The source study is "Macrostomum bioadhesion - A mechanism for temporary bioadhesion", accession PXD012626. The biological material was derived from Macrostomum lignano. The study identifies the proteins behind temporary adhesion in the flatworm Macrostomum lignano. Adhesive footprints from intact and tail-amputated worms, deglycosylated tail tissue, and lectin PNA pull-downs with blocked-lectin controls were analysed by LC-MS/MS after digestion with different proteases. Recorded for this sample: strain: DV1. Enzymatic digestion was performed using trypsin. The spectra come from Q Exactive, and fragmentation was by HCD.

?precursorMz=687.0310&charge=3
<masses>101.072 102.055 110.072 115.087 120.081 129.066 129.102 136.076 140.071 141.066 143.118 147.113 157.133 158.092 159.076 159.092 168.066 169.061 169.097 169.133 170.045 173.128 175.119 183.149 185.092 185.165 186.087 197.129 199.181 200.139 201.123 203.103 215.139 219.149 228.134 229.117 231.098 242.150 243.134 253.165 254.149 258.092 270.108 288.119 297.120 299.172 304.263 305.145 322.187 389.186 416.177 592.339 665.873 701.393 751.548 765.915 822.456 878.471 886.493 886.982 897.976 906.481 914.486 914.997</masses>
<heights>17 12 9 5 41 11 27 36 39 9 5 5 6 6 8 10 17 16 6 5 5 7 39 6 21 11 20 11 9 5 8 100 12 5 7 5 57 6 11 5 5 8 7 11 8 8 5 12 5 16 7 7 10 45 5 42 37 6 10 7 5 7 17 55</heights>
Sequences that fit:
#1 TEGQLEAFLRPC[+57.0215]IVNGVR (prob. 0.99)
Error: +1.5 ppm
Intensity explained: 60%
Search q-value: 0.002
Specificity: one end was not made by the enzyme
Order not fixed by the main ion series: T1-E2, L9-R10, P11-V17
Peak labels:
101.072  Q immonium
102.055  E immonium
120.081  F immonium
158.092  y1-NH3+
175.119  y1+
186.087  int(GQ)
203.103  a2+
215.139  int(LE-CO)
231.098  b2+
242.150  int(QL)
243.134  int(LE)
258.092  int(PC[+57.0215])
270.108  b3-H2O+
288.119  b3+
299.172  int(GQL)
416.177  b4+
592.339  y10++
665.873  y11++
701.393  y12++
765.915  y13++
822.456  y14++
886.493  y15++
906.481  y16-NH3++
914.486  y8+
914.997  y16++